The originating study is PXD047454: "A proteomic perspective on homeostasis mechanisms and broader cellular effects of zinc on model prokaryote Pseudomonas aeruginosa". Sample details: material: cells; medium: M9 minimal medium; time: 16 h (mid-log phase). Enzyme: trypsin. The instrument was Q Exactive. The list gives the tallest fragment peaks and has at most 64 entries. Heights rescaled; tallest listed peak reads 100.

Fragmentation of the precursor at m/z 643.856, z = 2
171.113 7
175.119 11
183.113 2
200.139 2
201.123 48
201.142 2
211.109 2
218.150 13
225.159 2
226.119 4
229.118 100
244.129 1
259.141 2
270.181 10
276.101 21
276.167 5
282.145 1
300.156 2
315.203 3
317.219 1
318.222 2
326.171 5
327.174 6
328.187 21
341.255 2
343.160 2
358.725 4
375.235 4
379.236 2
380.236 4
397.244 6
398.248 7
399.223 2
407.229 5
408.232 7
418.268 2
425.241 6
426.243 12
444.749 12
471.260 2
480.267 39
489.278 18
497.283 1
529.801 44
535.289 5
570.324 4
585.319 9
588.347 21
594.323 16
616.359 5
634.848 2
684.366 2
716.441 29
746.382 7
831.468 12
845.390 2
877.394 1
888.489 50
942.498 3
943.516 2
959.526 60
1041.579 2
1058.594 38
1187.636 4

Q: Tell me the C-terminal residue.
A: Arginine, i.e. R.

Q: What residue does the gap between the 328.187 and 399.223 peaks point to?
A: Difference 71.036, in line with alanine (A) (residue mass 71.037).

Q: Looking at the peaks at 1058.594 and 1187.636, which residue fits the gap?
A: A residue mass of 129.043, that of glutamate (E), matches the observed gap of 129.042.

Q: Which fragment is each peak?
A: 175.12 [y1] | 276.17 [y2] | 375.24 [y3] | 489.28 [y4] | 588.35 [y5] | 716.44 [y6] | 358.73 [y6 2+] | 831.47 [y7] | 888.49 [y8] | 444.75 [y8 2+] | 959.53 [y9] | 480.27 [y9 2+] | 1058.59 [y10] | 529.80 [y10 2+] | 1187.64 [y11] | 594.32 [y11 2+] | 229.12 [b2] | 328.19 [b3] | 399.22 [b4] | 259.14 [y2-NH3] | 407.23 [y7-H2O 2+] | 942.50 [y9-NH3] | 585.32 [y11-H2O 2+] | 211.11 [b2-H2O] | 201.12 [a2] | 634.85 [parent-H2O 2+] | 171.11 [VA internal] | 244.13 [DK internal] | 282.15 [EVA-H2O internal] | 300.16 [EVA internal] | 343.16 [VAGD internal]

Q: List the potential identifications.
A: VEVAGDKVNVTR (prob. 0.99)